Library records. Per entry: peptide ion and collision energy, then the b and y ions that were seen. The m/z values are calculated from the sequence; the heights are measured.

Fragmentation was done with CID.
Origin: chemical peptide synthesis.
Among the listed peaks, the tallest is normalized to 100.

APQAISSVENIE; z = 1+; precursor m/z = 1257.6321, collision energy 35
368.19 1 b4
375.19 1 y3
481.28 6 b5
504.23 1 y4
568.31 5 b6
603.30 1 y5
655.34 2 b7
690.33 1 y6
754.41 8 b8
777.36 3 y7
883.45 11 b9
890.45 2 y8
961.48 3 y9
997.49 20 b10
1089.54 2 y10
1110.58 100 b11
1186.59 1 y11

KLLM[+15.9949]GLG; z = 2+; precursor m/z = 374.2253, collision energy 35
189.12 1 y2
242.19 3 b2
246.14 8 y3
280.17 1 b5++
336.71 100 b6++
355.27 10 b3
393.18 12 y4
502.31 14 b4
506.26 4 y5
559.33 5 b5
619.35 1 y6
672.41 17 b6

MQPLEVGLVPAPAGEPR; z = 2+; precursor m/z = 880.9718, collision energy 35
260.11 1 b2
272.17 1 y2
357.16 1 b3
397.71 1 y8++
401.21 1 y3
458.24 1 y4
470.24 1 b4
529.27 1 y5
532.30 1 y11++
599.29 3 b5
626.33 9 y6
697.36 2 y7
698.35 12 b6
751.42 44 y15++
755.38 4 b7
794.42 100 y8
868.46 15 b8
893.48 21 y9
967.53 64 b9
1006.57 6 y10
1063.59 21 y11
1064.58 14 b10
1135.62 5 b11
1162.66 7 y12
1232.67 1 b12
1291.70 3 y13
1303.71 1 b13
1360.73 1 b14
1404.78 1 y14
1489.77 2 b15
1501.84 6 y15
1586.82 1 b16

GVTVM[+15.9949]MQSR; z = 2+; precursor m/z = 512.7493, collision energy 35
157.10 3 b2
175.12 3 y1
258.14 11 b3
261.13 1 y4++
262.15 21 y2
334.65 3 y5++
357.21 8 b4
384.18 7 y6++
390.21 12 y3
434.70 100 y7++
484.24 5 y8++
504.25 51 b5
521.25 21 y4
635.29 8 b6
668.29 55 y5
763.35 14 b7
767.35 23 y6
850.38 7 b8
868.40 24 y7
967.47 1 y8

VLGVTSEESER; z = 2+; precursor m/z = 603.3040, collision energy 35
175.12 1 y1
213.16 14 b2
270.18 13 b3
304.16 1 y2
325.14 1 y5++
368.66 1 y6++
369.25 17 b4
391.19 5 y3
419.18 2 y7++
468.72 1 y8++
470.30 6 b5
497.23 5 y9++
520.24 8 y4
553.77 13 y10++
557.33 2 b6
649.28 9 y5
686.37 3 b7
736.31 29 y6
815.41 3 b8
837.36 100 y7
902.45 1 b9
936.43 6 y8
993.45 73 y9
1031.49 1 b10
1106.53 1 y10

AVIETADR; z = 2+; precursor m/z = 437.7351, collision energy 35
171.11 25 b2
175.12 2 y1
284.20 16 b3
290.15 4 y2
296.14 1 y5++
352.68 89 y6++
361.18 13 y3
402.22 3 y7++
413.24 15 b4
462.23 28 y4
514.29 8 b5
585.32 3 b6
591.27 46 y5
700.35 2 b7
704.36 100 y6
803.43 1 y7

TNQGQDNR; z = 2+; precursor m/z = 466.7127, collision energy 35
216.10 80 b2
289.16 79 y2
344.16 22 b3
359.17 67 y6++
404.19 33 y3
416.19 54 y7++
529.24 3 b5
532.25 18 y4
589.27 99 y5
644.26 30 b6
717.33 100 y6
758.31 17 b7

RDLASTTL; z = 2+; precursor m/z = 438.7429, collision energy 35
132.10 5 y1
228.63 1 b4++
233.15 12 y2
272.14 1 b2
272.15 1 b5++
322.67 1 b6++
334.20 5 y3
373.20 14 b7++
385.22 2 b3
421.23 100 y4
456.26 8 b4
492.27 1 y5
543.29 9 b5
605.35 1 y6
644.34 18 b6
720.38 1 y7
745.38 37 b7